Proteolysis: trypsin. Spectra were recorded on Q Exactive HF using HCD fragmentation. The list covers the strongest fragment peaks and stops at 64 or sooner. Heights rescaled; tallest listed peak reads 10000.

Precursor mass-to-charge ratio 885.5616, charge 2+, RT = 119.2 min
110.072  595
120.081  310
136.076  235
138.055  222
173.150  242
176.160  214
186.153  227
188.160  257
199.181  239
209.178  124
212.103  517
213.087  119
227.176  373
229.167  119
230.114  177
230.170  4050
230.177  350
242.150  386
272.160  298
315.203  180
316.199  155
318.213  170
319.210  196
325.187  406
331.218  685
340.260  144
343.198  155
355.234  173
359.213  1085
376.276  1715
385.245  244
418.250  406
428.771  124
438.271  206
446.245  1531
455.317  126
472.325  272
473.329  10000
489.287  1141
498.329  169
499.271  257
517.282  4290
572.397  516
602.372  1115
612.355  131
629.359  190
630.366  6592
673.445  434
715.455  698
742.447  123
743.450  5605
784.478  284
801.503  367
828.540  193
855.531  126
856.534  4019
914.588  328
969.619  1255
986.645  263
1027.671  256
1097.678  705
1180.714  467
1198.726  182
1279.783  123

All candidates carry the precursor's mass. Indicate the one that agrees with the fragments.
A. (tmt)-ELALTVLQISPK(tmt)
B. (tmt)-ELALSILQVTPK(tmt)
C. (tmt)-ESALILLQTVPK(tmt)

Option C. How many b and y ions match? 9 for A, 11 for B and 16 for C.

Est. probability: 0.99
Peak annotations:
m/z 376.276: y1
m/z 473.329: y2
m/z 572.397: y3
m/z 673.445: y4
m/z 801.503: y5
m/z 914.588: y6
m/z 1027.671: y7
m/z 359.213: b1
m/z 446.245: b2
m/z 517.282: b3
m/z 630.366: b4
m/z 743.450: b5
m/z 856.534: b6
m/z 969.619: b7
m/z 1097.678: b8
m/z 1198.726: b9
m/z 455.317: y2-H2O
m/z 784.478: y5-NH3
m/z 499.271: b3-H2O
m/z 612.355: b4-H2O
m/z 1180.714: b9-H2O
m/z 1279.783: b10-H2O
m/z 331.218: a1
m/z 418.250: a2
m/z 489.287: a3
m/z 602.372: a4
m/z 715.455: a5
m/z 828.540: a6
m/z 199.181: int LI-CO
m/z 212.103: int QT-H2O
m/z 227.176: int LI
m/z 230.114: int QT
m/z 242.150: int LQ
m/z 272.160: int SAL
m/z 325.187: int LQT-H2O
m/z 340.260: int LIL
m/z 343.198: int LQT
m/z 355.234: int LLQ
m/z 385.245: int SALI
m/z 230.170: cleaved tag